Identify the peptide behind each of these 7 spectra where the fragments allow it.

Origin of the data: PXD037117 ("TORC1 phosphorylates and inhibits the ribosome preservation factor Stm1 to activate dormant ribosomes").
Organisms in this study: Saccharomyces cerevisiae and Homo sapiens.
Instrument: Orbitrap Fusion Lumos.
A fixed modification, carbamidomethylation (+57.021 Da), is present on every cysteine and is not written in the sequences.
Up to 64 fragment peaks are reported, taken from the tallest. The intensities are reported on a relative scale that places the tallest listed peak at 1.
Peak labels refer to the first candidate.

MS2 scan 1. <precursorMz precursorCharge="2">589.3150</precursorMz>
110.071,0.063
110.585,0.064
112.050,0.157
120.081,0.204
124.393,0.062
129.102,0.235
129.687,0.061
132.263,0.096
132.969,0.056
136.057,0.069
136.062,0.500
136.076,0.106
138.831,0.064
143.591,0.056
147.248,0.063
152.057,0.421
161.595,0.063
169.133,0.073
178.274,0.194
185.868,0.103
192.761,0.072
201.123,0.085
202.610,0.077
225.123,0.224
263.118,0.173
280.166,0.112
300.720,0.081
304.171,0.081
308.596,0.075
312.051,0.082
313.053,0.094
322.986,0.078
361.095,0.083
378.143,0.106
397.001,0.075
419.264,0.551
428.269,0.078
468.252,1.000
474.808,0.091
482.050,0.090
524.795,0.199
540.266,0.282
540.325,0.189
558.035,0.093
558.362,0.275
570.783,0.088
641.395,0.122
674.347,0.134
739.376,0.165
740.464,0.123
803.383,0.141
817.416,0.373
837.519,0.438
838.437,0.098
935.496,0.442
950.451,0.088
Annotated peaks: y8 2+ at 468.252 | y8-H3PO4 2+ at 419.264 | y8 at 935.496 | y8-H3PO4 at 837.519 | y5 at 558.362 | y1-H2O at 129.102 | b2-H2O at 225.123 | y9 2+ at 524.795 | p-H3PO4 2+ at 540.325 | y6 at 739.376 | y7-H3PO4 at 740.464 | y6-H3PO4 at 641.395 | int(PVT[+79.9663]) at 378.143 | y7 at 838.437
Likeliest peptide: [+42.0106]-SLPVT[+79.9663]PVKSK
P(correct): 75%
Not ruled out: [+42.0106]-SLPVTPVKS[+79.9663]K 25%

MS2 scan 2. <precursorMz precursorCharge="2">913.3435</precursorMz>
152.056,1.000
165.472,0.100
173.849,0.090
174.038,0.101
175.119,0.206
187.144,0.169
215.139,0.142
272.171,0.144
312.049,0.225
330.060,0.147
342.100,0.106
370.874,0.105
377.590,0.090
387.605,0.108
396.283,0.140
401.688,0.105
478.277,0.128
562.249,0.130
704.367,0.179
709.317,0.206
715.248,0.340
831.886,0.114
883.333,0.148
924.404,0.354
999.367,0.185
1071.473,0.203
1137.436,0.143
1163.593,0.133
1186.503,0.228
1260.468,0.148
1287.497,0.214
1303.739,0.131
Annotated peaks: no ion series assigned
Likeliest peptide: no confident match

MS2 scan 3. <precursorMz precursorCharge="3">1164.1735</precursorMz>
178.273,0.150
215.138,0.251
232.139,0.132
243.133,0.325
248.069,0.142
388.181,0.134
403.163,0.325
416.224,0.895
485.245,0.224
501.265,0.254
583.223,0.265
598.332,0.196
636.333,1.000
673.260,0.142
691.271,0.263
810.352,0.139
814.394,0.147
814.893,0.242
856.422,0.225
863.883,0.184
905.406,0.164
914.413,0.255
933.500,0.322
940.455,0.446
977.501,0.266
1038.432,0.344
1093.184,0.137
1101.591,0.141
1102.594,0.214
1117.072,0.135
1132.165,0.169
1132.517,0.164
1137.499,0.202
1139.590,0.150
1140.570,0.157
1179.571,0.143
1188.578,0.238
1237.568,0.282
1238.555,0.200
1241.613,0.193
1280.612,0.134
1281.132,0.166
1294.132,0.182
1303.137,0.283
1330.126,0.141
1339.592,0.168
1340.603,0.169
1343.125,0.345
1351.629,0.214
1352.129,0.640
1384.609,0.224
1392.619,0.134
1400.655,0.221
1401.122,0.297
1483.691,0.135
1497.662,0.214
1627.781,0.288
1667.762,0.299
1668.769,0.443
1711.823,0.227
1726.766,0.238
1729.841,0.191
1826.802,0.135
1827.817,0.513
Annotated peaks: y4 at 416.224 | y25-H3PO4 2+ 13C at 1352.129 | y9-H3PO4 at 940.455 | b15-H3PO4 13C at 1668.769 | y9 at 1038.432 | b2 at 243.133 | b3 at 403.163 | b15-H3PO4 at 1667.762 | y16-H3PO4 at 1627.781 | y5 at 583.223 | b6 at 691.271 | a2 at 215.138 | y16-H3PO4 2+ 13C at 814.893 | y5-H3PO4 at 485.245 | b12 at 1384.609 | y14 at 1497.662 | y25-H3PO4 2+ at 1351.629 | y10 at 1137.499 | y11 at 1238.555 | y6-H3PO4 at 598.332 | y12-H3PO4 at 1241.613 | y12 13C at 1340.603 | y12 at 1339.592 | y11-H3PO4 at 1140.570 | y16-H3PO4 2+ at 814.394 | int(CS) at 248.069 | b6-H2O at 673.260 | y7 at 810.352 | b13 at 1483.691 | y2 at 232.139
Likeliest peptide: IECSSNPDDPIRVTT[+79.9663]PMGTTTVNNNIS[+79.9663]PSGR
P(correct): 80%
Not ruled out: IECSSNPDDPIRVT[+79.9663]TPMGTTTVNNNIS[+79.9663]PSGR 15%

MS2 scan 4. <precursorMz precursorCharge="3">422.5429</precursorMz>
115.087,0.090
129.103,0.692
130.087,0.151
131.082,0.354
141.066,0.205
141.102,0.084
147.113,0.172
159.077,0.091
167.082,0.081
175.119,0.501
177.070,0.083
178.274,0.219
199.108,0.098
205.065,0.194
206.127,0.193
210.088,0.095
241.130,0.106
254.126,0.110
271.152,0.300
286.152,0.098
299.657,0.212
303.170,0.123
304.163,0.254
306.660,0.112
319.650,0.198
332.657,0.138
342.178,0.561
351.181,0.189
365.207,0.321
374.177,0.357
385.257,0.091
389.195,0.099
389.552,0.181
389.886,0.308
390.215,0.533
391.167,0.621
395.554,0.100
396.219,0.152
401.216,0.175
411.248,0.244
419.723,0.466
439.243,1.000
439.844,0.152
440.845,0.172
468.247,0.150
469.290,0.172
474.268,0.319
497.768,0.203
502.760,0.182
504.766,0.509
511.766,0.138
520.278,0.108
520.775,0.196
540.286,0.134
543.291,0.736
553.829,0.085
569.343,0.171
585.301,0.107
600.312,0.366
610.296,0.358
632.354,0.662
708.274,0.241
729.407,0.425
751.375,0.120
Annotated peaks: no ion series assigned
Likeliest peptide: no reliable match

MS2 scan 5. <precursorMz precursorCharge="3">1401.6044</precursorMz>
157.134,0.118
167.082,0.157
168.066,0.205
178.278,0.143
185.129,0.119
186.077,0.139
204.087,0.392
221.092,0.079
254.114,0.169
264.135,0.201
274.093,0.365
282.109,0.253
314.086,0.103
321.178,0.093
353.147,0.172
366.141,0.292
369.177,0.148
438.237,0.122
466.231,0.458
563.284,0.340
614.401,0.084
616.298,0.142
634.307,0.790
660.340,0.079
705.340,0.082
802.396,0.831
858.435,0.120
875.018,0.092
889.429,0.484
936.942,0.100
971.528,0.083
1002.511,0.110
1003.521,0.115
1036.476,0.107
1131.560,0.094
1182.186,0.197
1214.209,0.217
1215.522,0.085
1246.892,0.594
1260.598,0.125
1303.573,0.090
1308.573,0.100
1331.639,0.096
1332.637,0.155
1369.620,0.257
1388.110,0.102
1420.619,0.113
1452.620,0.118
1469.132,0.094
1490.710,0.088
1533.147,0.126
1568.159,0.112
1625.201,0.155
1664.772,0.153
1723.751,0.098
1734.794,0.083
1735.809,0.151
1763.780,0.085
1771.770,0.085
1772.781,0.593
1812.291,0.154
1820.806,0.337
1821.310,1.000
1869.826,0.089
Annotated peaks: no ion series assigned
Likeliest peptide: none found

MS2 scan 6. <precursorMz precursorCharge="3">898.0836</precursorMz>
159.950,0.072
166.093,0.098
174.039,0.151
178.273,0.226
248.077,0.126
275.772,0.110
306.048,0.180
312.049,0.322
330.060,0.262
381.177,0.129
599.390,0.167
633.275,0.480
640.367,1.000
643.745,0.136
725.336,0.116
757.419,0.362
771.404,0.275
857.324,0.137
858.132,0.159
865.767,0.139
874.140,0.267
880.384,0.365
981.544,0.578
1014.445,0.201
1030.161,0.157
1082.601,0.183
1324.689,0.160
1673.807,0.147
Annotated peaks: no ion series assigned
Likeliest peptide: no reliable match

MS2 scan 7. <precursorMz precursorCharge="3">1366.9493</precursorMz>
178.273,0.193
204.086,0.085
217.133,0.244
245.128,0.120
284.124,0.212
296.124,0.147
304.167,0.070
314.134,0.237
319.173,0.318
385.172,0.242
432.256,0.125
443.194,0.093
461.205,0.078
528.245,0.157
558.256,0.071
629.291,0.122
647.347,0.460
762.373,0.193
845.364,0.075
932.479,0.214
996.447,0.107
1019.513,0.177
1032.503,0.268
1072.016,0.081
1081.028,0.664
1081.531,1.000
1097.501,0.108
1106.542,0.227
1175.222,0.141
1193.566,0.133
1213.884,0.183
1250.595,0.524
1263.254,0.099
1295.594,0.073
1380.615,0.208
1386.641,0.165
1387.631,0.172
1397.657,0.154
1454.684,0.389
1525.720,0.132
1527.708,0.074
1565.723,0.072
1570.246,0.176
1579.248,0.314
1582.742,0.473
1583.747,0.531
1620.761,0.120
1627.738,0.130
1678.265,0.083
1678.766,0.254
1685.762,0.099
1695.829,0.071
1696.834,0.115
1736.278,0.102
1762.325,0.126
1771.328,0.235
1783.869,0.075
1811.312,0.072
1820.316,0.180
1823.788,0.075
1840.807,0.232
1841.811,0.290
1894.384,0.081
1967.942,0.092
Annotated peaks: y23 2+ 13C at 1081.531 | y23 2+ at 1081.028 | y17 13C at 1583.747 | y13 at 1250.595 | y17 at 1582.742 | y6 at 647.347 | y15 at 1454.684 | y3 at 319.173 | b18-H3PO4 13C at 1841.811 | y22 2+ at 1032.503 | y34 2+ 13C at 1678.766 | int(PF-CO) at 217.133 | int(PADT) at 385.172 | b3 at 314.134 | b18-H3PO4 at 1840.807 | y11 at 1106.542 | y9 at 932.479 | int(PAD) at 284.124 | y7 at 762.373 | y10 at 1019.513 | int(PFPAD) at 528.245 | y14 at 1397.657 | b3-H2O at 296.124 | y12 at 1193.566 | y16 at 1525.720 | y33 2+ at 1627.738 | y4 at 432.256 | b6 at 629.291 | int(PF) at 245.128 | y18 13C at 1696.834 | b4-H2O at 443.194 | y34 2+ at 1678.265 | y23-H2O 2+ at 1072.016 | b4 at 461.205 | b8 at 845.364 | y17-NH3 at 1565.723 | y37-NH3 2+ at 1811.312 | b5 at 558.256 | y18 at 1695.829
Likeliest peptide: [+42.0106]-SSPFPADTPSSNRPSNSS[+79.9663]PPPSSIGAGFGSSSGLDSQIGSR
P(correct): 55%
Not ruled out: [+42.0106]-SSPFPADTPSSNRPS[+79.9663]NSSPPPSSIGAGFGSSSGLDSQIGSR 25%; [+42.0106]-SSPFPADTPSSNRPSNS[+79.9663]SPPPSSIGAGFGSSSGLDSQIGSR 15%